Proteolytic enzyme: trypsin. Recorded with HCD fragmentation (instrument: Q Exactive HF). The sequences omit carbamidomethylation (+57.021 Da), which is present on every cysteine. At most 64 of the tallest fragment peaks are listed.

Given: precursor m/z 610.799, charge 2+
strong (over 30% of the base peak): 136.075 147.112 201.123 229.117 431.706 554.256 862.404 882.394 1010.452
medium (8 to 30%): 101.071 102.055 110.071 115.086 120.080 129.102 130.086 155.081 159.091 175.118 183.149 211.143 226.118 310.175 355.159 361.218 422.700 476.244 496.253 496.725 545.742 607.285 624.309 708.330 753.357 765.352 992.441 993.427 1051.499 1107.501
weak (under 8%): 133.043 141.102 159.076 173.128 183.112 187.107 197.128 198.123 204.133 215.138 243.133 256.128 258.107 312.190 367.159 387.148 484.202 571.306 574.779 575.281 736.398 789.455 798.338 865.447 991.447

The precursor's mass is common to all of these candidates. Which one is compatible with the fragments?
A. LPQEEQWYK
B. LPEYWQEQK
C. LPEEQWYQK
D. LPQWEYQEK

A; LPQEEQWYK. Matched b and y ion counts: 10 for A, 5 for B, 6 for C and 6 for D.

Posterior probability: 99%
Annotation: y1 (147.11), y2 (310.18), y3 (496.25), y4 (624.31), y5 (753.36), y6 (882.39), y7 (1010.45), y8 (1107.50), y8 2+ (554.26), b2 (211.14), y1-H2O (129.10), y1-NH3 (130.09), y4-NH3 (607.29), y7-H2O (992.44), y7-NH3 (993.43), y7-H2O 2+ (496.73), y8-NH3 2+ (545.74), a2 (183.15), internal-PQE (355.16), internal-QEE (387.15), internal-PQEE (484.20), internal-PQEEQW (798.34), immonium Q (101.07), immonium E (102.06), immonium Y (136.08), immonium W (159.09)